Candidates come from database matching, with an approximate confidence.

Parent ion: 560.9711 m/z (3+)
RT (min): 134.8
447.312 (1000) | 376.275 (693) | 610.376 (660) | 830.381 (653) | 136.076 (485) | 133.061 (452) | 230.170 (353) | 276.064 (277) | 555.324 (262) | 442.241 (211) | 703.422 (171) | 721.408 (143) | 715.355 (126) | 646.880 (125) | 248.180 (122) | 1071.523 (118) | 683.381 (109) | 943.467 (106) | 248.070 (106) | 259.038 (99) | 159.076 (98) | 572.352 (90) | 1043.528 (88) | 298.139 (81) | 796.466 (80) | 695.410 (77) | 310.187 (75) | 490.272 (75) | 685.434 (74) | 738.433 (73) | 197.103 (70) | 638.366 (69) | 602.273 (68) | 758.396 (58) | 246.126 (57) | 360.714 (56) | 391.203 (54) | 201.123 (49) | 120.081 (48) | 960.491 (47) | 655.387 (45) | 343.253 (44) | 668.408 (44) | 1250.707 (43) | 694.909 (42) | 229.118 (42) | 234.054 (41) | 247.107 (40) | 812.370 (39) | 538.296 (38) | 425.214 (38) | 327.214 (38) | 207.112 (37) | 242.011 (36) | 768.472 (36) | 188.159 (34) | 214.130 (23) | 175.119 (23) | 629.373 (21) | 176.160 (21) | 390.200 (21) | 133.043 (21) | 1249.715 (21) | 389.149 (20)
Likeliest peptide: DC[Carbamidomethyl]LGRLDLQYAK[TMT6plex] (99%)
Mods: carbamidomethylation on C2 and a TMT 6/10/11-plex tag on K12; Precursor mass error: +2.8 ppm; Matched intensity: 68%; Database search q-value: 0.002; Protein: Plectin (PLEC, Q15149); Protein positions: 729-740; Taxon: Homo sapiens; Measured neutral mass: 1679.891 Da; Order not shown by the fragments: D1-C2, G4-R5
Fragment matches: 133.043 -> C(cam) immonium, 136.076 -> Y immonium, 201.123 -> internal LD-CO, 214.130 -> internal GR, 229.118 -> internal LD, 230.170 -> cleaved tag, 248.070 -> a(2), 276.064 -> b(2), 327.214 -> internal LGR, 376.275 -> y(1), 389.149 -> b(3), 442.241 -> internal GRLD, 447.312 -> y(2), 602.273 -> b(5), 610.376 -> y(3), 638.366 -> y(9)-NH3^2, 646.880 -> y(9)^2, 694.909 -> y(10)-NH3^2, 703.422 -> y(10)^2, 715.355 -> b(6), 721.408 -> y(4)-NH3, 738.433 -> y(4), 812.370 -> b(7)-H2O, 830.381 -> b(7), 943.467 -> b(8), 1043.528 -> a(9), 1071.523 -> b(9)

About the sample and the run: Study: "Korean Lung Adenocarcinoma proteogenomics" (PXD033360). Species of origin: Homo sapiens. Recorded for this sample: material: lung tissue; clinical group: never-smoker lung adenocarcinoma without EGFR or ALK alteration; extract: tryptic peptides, high-pH reversed-phase fraction, global proteome; fraction: 7. Proteins were subjected to digestion with trypsin. For these measurements the instrument was Q Exactive and fragmentation was done by HCD.